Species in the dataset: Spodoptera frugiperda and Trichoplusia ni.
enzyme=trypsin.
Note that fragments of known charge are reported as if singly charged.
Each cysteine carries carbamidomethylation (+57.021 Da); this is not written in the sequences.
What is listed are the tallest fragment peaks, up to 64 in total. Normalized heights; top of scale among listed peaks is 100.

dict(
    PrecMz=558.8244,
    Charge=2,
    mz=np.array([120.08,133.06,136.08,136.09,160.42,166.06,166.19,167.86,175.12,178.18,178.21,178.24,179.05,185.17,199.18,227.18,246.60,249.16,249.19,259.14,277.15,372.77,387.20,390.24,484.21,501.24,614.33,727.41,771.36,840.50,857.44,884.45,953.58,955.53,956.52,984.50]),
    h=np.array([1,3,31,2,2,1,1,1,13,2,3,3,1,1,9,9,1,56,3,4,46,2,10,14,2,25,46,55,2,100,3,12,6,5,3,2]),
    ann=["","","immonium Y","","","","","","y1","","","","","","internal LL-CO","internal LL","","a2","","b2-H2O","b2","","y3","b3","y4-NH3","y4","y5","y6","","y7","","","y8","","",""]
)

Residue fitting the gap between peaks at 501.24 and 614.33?
That is a gap of 113.09, so it matches leucine or isoleucine (L/I) (residue mass 113.08).

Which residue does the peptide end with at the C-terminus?
It is arginine (R).

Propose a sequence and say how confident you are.
YLLLLNPDR [99%]

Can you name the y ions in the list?
y1, y3, y4, y5, y6, y7 and y8.

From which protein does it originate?
GDP-D-glucose phosphorylase 1 (LOC113500143, A0A7E5W818, Trichoplusia ni), residues 49 to 57.